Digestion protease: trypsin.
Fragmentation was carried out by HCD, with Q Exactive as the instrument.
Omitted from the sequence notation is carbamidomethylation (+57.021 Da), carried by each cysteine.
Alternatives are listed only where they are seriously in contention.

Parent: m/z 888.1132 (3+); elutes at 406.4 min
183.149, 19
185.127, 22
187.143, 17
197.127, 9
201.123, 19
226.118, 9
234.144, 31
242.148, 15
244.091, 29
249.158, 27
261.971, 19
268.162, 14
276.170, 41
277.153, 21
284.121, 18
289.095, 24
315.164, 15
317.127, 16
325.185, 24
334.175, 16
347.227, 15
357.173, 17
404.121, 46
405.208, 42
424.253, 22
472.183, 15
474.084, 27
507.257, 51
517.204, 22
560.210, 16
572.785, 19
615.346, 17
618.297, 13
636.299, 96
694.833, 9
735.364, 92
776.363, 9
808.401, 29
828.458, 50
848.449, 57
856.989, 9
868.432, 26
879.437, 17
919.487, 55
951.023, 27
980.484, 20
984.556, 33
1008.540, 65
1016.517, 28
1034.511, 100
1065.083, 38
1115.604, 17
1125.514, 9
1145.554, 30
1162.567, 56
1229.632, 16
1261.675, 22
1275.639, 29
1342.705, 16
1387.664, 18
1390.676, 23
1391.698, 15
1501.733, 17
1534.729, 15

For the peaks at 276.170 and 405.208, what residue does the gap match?
They sit 129.038 apart, and that matches glutamate (E) (residue mass 129.043).

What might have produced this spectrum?
- FKEPINVGVCQDLQDALVECLSK [confident]

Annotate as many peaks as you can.
y2 (234.144) | y3 (347.227) | y4 (507.257) | y5 (636.299) | y6 (735.364) | y7 (848.449) | y8 (919.487) | y9 (1034.511) | y10 (1162.567) | y11 (1275.639) | y12 (1390.676) | b2 (276.170) | b3 (405.208) | b5 (615.346) | b7 (828.458) | b9 (984.556) | b10++ (572.785) | b12 (1387.664) | y5-H2O (618.297) | y9-H2O (1016.517) | y10-NH3 (1145.554) | y13-NH3 (1501.733) | internal AL (185.127) | internal LS (201.123) | internal LQ (242.148) | internal QD (244.091) | internal CQ (289.095) | internal GVC (317.127) | internal PIN (325.185) | internal QDL (357.173) | internal CQD (404.121) | internal PINV (424.253) | internal CQDL (517.204)

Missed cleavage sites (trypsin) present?
1, located after K2.

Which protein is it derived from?
CHCH domain-containing protein (TRIADDRAFT_64386, B3SC74, Trichoplax adhaerens), residues 113 to 135.

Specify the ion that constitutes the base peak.
The m/z 1034.511 peak is y9, meaning the last 9 residues (DALVECLSK), charge 1+.

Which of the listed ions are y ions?
y2, y3, y4, y5, y6, y7, y8, y9, y10, y11 and y12.